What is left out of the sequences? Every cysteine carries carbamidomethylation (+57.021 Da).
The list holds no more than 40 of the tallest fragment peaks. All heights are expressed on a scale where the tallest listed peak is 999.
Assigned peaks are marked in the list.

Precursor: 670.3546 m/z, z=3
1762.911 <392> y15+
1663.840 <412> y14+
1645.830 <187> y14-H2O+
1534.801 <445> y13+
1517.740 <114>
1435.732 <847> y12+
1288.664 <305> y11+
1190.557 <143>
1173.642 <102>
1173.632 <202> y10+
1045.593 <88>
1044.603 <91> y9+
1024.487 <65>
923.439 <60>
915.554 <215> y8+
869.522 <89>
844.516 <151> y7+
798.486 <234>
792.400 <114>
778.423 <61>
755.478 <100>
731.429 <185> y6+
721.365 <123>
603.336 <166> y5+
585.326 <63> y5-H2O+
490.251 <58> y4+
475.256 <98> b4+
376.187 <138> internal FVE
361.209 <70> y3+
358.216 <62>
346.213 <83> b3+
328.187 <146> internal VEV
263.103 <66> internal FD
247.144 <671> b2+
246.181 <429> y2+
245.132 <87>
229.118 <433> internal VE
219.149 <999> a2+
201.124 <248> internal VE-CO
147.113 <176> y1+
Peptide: VFVEVFDEEALKLEDVK
Probability: 99%
Calculated monoisotopic mass: 2008.0405 Da
Intensity explained: 83%
Backbone bonds with an ion: 15 of 16
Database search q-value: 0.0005
Precursor neutral mass: 2008.042 Da
Residues whose order the peaks leave open: V1-F2

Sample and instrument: This sample is of Enterobacter cloacae origin. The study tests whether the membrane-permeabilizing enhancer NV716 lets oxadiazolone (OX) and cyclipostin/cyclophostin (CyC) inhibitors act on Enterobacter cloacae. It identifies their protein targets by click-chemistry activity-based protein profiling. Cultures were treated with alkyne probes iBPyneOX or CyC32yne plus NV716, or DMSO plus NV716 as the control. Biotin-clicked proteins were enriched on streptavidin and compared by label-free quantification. Conditions of this sample: strain: ATCC 23355; material: cell lysate; extract: streptavidin enrichment of click-labelled proteins. Digest: trypsin. Measured on Q Exactive Plus. Fragments with a clear isotope pattern were recalculated as singly charged ions.